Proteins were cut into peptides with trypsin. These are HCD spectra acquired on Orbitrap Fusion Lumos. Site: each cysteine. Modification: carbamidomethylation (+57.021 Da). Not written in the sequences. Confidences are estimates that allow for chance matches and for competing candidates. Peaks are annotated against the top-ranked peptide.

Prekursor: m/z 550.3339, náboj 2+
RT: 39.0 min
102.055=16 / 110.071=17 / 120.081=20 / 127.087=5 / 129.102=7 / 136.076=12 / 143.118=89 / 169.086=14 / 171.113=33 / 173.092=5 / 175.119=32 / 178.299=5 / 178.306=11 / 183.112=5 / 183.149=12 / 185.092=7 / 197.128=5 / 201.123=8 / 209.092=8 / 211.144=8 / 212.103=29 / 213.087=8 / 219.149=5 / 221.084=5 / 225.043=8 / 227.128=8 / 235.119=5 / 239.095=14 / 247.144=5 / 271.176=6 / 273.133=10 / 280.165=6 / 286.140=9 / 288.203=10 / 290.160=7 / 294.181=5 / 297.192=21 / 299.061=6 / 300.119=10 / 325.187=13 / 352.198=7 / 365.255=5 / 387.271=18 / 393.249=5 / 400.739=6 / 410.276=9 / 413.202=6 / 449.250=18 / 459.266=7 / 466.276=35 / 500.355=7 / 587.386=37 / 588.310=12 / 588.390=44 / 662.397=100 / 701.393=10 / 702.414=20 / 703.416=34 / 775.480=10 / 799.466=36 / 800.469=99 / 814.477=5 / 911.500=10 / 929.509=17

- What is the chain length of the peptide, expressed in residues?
  It has 11 residues.

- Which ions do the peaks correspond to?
  y1 +R (175.119), y4 +PPP (466.276), y6 +PV (662.397), y7 +L (775.480), b3 +GGP (212.103), b4 +L (325.187), y3-NH3 (352.198), y4-NH3 (449.250), a4 (297.192), internal PVP (294.181)

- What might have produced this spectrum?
  GGPLLPVPPPR 99%

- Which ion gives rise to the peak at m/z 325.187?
  At m/z 325.187: b4, corresponding to the first 4 residues (GGPL), charge 1+.

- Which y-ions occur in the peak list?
  y1, y4, y6 and y7.

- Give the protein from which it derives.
  Rhodanese domain-containing protein (O3P69_002569, A0AAW0URQ4), residues 360 to 370.